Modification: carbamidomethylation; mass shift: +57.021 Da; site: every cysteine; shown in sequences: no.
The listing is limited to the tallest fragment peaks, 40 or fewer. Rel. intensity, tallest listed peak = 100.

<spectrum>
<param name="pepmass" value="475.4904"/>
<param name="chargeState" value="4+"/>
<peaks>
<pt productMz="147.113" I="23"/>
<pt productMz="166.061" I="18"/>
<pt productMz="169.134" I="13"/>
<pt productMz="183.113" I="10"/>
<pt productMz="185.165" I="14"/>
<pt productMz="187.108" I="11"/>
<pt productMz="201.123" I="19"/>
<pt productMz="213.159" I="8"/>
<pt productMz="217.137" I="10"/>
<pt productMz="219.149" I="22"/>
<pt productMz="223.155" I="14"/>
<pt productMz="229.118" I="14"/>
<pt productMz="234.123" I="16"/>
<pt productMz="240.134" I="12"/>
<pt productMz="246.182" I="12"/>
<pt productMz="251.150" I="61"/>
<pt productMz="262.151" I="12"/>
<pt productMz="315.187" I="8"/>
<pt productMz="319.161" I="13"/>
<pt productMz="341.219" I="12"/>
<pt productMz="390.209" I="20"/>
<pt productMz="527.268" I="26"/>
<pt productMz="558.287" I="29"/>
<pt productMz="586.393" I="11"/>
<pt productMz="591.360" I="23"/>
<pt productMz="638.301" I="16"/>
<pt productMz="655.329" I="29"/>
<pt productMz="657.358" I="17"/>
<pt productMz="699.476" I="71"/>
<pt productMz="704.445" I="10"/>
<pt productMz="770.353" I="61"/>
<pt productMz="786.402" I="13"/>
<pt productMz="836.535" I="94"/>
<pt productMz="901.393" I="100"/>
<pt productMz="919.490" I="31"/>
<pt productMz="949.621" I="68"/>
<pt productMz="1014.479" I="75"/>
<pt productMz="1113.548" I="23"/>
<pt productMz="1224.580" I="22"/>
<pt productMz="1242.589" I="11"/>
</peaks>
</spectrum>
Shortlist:
* AKDVSGVEVLMDQHQSR: secure
Precursor mass error: +0.5 ppm | Intensity explained: 51% | Bonds covered: 10 of 16 | Protein: Spectrin beta chain (NEMVEDRAFT_v1g165235, A7S1C0) | Position in protein: 1920-1936 | Protein's organism: Nematostella vectensis | Precursor neutral mass: 1897.932 Da
Peak assignments: {"183.113": "b2-17", "185.165": "VL-28 internal", "187.108": "VS internal", "201.123": "VE-28 internal", "213.159": "VL internal", "229.118": "VE internal", "262.151": "y2", "319.161": "y5-18^2+", "390.209": "y3", "527.268": "y4", "558.287": "b6", "638.301": "y5-17", "655.329": "y5", "657.358": "b7", "770.353": "y6", "786.402": "b8", "901.393": "y7", "1014.479": "y8", "1113.548": "y9", "1224.580": "y10-18", "1242.589": "y10"}

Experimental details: Organism: Nematostella vectensis. Cleaved with trypsin. Recorded on Q Exactive. Where isotope peaks gave a fragment's charge, it was converted to its singly charged m/z.